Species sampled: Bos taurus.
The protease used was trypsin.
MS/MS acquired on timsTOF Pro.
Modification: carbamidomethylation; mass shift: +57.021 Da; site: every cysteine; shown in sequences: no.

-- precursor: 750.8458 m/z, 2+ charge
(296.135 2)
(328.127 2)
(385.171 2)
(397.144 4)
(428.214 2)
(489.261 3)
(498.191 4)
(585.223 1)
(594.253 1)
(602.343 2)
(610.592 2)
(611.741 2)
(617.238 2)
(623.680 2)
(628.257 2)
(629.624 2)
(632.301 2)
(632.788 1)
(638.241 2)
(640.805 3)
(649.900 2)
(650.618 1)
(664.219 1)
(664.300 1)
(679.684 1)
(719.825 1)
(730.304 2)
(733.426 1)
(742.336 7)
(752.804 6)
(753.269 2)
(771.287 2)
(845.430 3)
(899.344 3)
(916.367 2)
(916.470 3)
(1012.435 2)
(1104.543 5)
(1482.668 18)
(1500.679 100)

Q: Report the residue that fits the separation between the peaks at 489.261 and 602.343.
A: The separation is 113.082, consistent with leucine or isoleucine (L/I) at residue mass 113.084.

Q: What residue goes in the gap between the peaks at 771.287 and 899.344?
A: It works out to 128.057, which fits glutamine (Q) (residue mass 128.059).

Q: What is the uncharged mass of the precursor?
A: The value is 1499.677 Da, the product of (m/z − 1.00728) and 2.

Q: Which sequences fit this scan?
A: SN(+0.98)GHTSADQLNEVK
Certainty: strong, 95%

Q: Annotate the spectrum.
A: [(296.135, "GHT internal"), (397.144, "b(4)"), (428.214, "ADQL internal"), (489.261, "y(4)"), (498.191, "b(5)"), (585.223, "b(6)"), (602.343, "y(5)"), (628.257, "b(12)^2"), (638.241, "b(7)-H2O"), (640.805, "y(12)-H2O^2"), (742.336, "p-NH3^2"), (753.269, "b(8)-H2O"), (771.287, "b(8)"), (845.430, "y(7)"), (899.344, "b(9)"), (916.470, "y(8)"), (1012.435, "b(10)"), (1104.543, "y(10)"), (1500.679, "p")]